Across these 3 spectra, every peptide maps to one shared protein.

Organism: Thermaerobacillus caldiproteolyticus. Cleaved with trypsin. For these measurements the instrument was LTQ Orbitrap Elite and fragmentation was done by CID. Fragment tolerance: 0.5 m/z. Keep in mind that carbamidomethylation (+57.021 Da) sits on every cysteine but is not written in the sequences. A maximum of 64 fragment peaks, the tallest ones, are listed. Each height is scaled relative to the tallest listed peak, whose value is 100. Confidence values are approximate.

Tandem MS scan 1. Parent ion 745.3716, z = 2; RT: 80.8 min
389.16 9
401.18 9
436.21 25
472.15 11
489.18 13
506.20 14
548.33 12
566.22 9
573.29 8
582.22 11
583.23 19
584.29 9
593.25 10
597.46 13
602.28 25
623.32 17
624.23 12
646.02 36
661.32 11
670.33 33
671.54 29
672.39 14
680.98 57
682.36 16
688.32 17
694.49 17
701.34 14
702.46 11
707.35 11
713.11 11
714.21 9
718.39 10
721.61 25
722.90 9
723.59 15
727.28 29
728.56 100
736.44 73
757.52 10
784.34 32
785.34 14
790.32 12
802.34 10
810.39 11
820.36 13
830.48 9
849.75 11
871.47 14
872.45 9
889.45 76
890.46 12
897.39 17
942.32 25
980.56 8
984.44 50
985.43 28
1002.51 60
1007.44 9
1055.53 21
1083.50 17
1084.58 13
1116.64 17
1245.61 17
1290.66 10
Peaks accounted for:
- b4-H2O, 389.16
- b5, 506.20
- y4-NH3, 566.22
- y4, 583.23
- y4 M+1, 584.29
- b6, 593.25
- y5, 670.33
- b7-H2O, 688.32
- parent-H2O++, 736.44
- y6, 784.34
- y6 M+1, 785.34
- b8-H2O, 802.34
- b8, 820.36
- b9-H2O, 889.45
- b9-H2O M+1, 890.46
- y7, 897.39
- y8, 984.44
- y8 M+1, 985.43
- y9, 1083.50
- y9 M+1, 1084.58
Proposed sequence: GVSYVSINSSYWK
How sure: 99%

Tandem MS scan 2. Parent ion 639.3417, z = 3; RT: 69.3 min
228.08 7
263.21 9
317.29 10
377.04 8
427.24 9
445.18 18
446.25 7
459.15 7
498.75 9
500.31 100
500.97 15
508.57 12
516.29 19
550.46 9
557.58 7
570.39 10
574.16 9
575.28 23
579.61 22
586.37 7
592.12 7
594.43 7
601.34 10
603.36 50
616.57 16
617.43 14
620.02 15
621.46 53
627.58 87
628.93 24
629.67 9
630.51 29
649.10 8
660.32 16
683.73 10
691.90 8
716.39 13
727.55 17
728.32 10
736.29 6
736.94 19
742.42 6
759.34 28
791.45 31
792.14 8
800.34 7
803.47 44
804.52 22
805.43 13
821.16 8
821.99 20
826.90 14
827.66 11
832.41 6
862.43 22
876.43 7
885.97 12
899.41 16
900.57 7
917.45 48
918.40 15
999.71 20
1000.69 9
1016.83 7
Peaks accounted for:
- b3-H2O, 228.08
- b4, 317.29
- b5-H2O, 427.24
- b5, 445.18
- b5 M+1, 446.25
- b10++, 459.15
- b11-H2O++, 498.75
- y9++, 500.31
- y4, 516.29
- b12++, 557.58
- y11++, 579.61
- y5-NH3, 586.37
- y5, 603.36
- y12-H2O++, 620.02
- y12++, 628.93
- b7, 660.32
- b15-H2O++, 691.90
- y6, 716.39
- y14-H2O++, 727.55
- y14++, 736.29
- b8-NH3, 742.42
- b8, 759.34
- y15-H2O++, 791.45
- y15++, 800.34
- y7, 803.47
- y7 M+1, 804.52
- b18-H2O++, 876.43
- b10-H2O, 899.41
- b10-H2O M+1, 900.57
- b10, 917.45
- b10 M+1, 918.40
- y9, 999.71
- y9 M+1, 1000.69
Proposed sequence: SSAAQSQVGTPVSLSQLQK
How sure: 99%

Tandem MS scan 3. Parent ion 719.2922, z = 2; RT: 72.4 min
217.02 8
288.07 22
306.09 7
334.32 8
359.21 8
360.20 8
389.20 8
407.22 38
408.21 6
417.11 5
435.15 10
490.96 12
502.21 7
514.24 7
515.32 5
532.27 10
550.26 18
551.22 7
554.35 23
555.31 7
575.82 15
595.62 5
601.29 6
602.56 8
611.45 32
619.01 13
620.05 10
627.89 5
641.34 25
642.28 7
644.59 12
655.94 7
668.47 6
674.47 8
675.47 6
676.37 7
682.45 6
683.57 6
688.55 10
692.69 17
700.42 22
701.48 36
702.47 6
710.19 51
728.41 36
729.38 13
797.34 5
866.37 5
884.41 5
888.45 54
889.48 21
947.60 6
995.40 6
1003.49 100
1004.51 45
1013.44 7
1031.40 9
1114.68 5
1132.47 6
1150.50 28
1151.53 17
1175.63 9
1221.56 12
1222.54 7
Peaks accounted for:
- b2, 217.02
- b3, 288.07
- y2, 306.09
- y3-H2O, 389.20
- y3, 407.22
- y3 M+1, 408.21
- b4, 435.15
- y8++, 502.21
- b5-H2O, 532.27
- b5, 550.26
- b5 M+1, 551.22
- y4, 554.35
- y4 M+1, 555.31
- y9++, 575.82
- y10++, 611.45
- y5, 641.34
- y5 M+1, 642.28
- parent-H2O++, 710.19
- y6, 728.41
- y6 M+1, 729.38
- b7, 797.34
- b8-H2O, 866.37
- b8, 884.41
- y7, 888.45
- y7 M+1, 889.48
- y8, 1003.49
- y8 M+1, 1004.51
- b9-H2O, 1013.44
- b9, 1031.40
- y9, 1150.50
- y9 M+1, 1151.53
- y10, 1221.56
- y10 M+1, 1222.54
Proposed sequence: TDAFDCSSFTMR
How sure: 99%

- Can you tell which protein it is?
  Peptidoglycan endopeptidase LytE (HNR31_002830, A0A7V9Z8J9).

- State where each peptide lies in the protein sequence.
  TDAFDCSSFTMR (264-275), SSAAQSQVGTPVSLSQLQK (287-305), GVSYVSINSSYWK (339-351).

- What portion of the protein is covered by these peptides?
  12%, that is 44 of 362 residues.